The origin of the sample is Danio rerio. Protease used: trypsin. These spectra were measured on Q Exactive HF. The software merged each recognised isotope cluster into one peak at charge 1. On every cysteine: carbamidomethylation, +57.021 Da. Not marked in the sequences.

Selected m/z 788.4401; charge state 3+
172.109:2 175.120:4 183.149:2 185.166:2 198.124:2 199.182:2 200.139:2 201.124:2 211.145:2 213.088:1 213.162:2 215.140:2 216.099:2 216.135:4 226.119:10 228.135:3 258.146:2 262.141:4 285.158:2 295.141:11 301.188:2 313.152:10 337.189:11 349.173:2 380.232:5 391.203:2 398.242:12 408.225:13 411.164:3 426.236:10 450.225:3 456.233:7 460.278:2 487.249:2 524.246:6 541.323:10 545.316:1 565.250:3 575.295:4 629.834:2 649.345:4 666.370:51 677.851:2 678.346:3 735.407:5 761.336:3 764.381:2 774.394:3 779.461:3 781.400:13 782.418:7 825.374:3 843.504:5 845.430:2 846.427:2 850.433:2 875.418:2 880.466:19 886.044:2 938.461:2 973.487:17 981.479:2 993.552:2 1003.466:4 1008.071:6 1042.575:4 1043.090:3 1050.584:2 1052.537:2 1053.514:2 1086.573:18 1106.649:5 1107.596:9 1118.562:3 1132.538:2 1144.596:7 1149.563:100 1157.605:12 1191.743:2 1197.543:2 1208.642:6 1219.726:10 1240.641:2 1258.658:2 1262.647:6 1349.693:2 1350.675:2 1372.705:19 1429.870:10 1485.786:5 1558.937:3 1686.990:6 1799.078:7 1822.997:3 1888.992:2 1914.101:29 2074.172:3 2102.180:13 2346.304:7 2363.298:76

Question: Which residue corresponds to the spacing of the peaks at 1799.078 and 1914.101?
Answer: The difference is 115.023, which corresponds to aspartate (D), residue mass 115.027.

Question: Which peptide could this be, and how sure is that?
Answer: RLRDPLQLNLPIQQIDTSKD
Confidence: 0.99
Other contenders: n/a

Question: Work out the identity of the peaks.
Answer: 1914.10 b16, 2102.18 b18, 541.32 b4, 1219.73 b10, 1429.87 b12, 1144.60 y10, 1799.08 b15, 1008.07 b17++, 843.50 b14++, 1106.65 b9, 262.14 y2, 779.46 b13++, 450.23 y4, 678.35 y12-NH3++ 13C, 565.25 y5, 1043.09 b18-NH3++, 1823.00 y16, 1191.74 a10, 677.85 y12-NH3++, 349.17 y3, 1240.64 y11-NH3, 545.32 b9-NH3++

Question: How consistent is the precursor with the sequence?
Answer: Computed m/z 788.4396, giving +0.7 ppm error.

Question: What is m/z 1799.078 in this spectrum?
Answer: m/z: 1799.078 | Ion: b15 | Description: the first 15 residues (RLRDPLQLNLPIQQI), charge 1+